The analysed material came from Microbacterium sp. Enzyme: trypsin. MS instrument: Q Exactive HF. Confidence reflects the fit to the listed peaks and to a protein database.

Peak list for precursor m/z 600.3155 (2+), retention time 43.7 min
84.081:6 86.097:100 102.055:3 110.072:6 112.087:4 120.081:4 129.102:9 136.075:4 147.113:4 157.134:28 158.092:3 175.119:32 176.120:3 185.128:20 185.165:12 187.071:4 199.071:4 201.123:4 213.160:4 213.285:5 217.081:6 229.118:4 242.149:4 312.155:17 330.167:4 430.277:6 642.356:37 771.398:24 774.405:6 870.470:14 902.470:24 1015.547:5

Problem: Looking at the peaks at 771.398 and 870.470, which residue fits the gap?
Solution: Between the peaks lies a gap of 99.072, matching valine (V), for which the residue mass is 99.068.

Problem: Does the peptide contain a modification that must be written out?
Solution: Negative.

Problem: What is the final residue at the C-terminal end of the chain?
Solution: Arginine [R].

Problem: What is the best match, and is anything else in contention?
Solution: ESIVEPDAIAR, almost certain, 99%

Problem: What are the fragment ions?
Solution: 175.119: y1+, 430.277: y4+, 642.356: y6+, 771.398: y7+, 870.470: y8+, 217.081: b2+, 330.167: b3+, 158.092: y1-NH3+, 199.071: b2-H2O+, 312.155: b3-H2O+, 102.055: a1+, 157.134: int(AI-CO), 185.128: int(AI), 185.165: int(IV-CO), 187.071: int(DA), 201.123: int(SI), 213.160: int(IV), 229.118: int(VE), 86.097: immonium L/I, 112.087: immonium R-NH3

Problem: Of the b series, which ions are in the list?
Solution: b2 and b3.